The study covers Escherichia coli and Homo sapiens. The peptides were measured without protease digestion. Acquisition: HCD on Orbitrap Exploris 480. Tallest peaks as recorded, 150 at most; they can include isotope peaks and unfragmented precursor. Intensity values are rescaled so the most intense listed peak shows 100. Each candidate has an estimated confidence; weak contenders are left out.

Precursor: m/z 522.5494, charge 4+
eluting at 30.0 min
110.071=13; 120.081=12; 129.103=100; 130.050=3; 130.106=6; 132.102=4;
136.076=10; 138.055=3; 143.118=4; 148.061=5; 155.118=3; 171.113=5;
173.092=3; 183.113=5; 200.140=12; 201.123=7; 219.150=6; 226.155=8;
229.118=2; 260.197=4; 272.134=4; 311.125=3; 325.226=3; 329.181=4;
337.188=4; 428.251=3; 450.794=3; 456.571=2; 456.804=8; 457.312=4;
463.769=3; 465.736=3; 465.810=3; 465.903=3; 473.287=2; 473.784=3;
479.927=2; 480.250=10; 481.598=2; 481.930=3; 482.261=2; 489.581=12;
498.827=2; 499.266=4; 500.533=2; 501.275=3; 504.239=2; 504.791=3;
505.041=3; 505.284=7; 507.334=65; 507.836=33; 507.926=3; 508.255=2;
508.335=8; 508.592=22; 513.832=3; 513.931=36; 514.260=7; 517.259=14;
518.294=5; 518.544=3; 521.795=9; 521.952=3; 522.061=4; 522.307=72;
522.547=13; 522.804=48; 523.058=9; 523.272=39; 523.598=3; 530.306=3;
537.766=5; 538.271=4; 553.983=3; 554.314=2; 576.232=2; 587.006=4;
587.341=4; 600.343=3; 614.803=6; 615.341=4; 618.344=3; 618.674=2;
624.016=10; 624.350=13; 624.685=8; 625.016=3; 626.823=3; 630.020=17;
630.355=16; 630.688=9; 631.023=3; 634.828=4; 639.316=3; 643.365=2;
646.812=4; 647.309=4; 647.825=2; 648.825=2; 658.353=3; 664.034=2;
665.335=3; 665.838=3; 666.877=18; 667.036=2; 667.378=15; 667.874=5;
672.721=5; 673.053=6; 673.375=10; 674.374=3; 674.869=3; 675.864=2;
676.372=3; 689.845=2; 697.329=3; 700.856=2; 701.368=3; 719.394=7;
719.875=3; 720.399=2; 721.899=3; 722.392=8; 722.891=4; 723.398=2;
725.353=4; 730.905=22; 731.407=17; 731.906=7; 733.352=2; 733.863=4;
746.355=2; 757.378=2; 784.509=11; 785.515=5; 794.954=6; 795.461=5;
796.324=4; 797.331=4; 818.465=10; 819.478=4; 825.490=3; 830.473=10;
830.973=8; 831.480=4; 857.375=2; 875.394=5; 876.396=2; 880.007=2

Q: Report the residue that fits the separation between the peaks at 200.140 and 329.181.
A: The peaks are 129.041 apart, matching glutamate (E) with residue mass 129.043.

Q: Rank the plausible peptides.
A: AKEVAKQCTDKRIRTNLL (confidence 99%)

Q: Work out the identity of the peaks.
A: 132.102: y_1 | 507.334: y_8^2 | 666.877: y_11^2 | 730.905: y_12^2 | 794.954: y_13^2 | 530.306: y_13^3 | 830.473: y_14^2 | 553.983: y_14^3 | 880.007: y_15^2 | 587.006: y_15^3 | 630.020: y_16^3 | 672.721: y_17^3 | 504.791: y_17^4 | 200.140: b_2 | 329.181: b_3 | 428.251: b_4 | 480.250: b_9^2 | 537.766: b_10^2 | 721.899: y_12-H2O^2 | 722.392: y_12-NH3^2 | 183.113: b_2-NH3 | 518.294: prec-NH3^4 | 522.547: prec^4 | 505.041: y_17^4 13C | 507.836: y_8^2 13C | 508.335: y_8^2 13C2 | 518.544: prec-NH3^4 13C | 538.271: b_10^2 13C | 554.314: y_14^3 13C | 587.341: y_15^3 13C | 630.355: y_16^3 13C | 630.688: y_16^3 13C2 | 631.023: y_16^3 13C3 | 667.378: y_11^2 13C | 667.874: y_11^2 13C2 | 673.053: y_17^3 13C | 722.891: y_12-NH3^2 13C | 723.398: y_12-NH3^2 13C2 | 731.407: y_12^2 13C | 731.906: y_12^2 13C2 | 795.461: y_13^2 13C | 830.973: y_14^2 13C | 831.480: y_14^2 13C2